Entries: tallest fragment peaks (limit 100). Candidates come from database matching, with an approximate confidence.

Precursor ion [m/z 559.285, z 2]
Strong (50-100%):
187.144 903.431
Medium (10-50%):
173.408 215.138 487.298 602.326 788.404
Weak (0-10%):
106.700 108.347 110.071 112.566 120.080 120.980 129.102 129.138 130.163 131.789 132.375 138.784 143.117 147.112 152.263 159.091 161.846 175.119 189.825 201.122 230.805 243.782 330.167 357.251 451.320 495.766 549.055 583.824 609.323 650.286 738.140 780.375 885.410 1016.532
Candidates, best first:
- TLDWDQLAR - high, 99%
Mods: none; Elemental formula: C49H76N14O16; Bond coverage: 5 of 8; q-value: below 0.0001; Source protein: Uncharacterized protein (FEAC_07730, A0A0D8FWN4); Protein's organism: Ferrimicrobium acidiphilum; Observed mass: 1116.555 Da
Peak identities: 175.12 = y1 +R, 487.30 = y4 +QLA, 602.33 = y5 +D, 788.40 = y6 +W, 903.43 = y7 +D, 215.14 = b2 +TL, 330.17 = b3 +D, 187.14 = a2, 159.09 = Imm-W

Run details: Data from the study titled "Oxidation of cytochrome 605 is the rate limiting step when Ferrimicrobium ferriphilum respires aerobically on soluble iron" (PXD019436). Organism(s): Ferrimicrobium acidiphilum DSM 19497. Conditions of this sample: strain: DSM 19497; material: cells. Protein cleavage by trypsin. Setup: Orbitrap Fusion, HCD.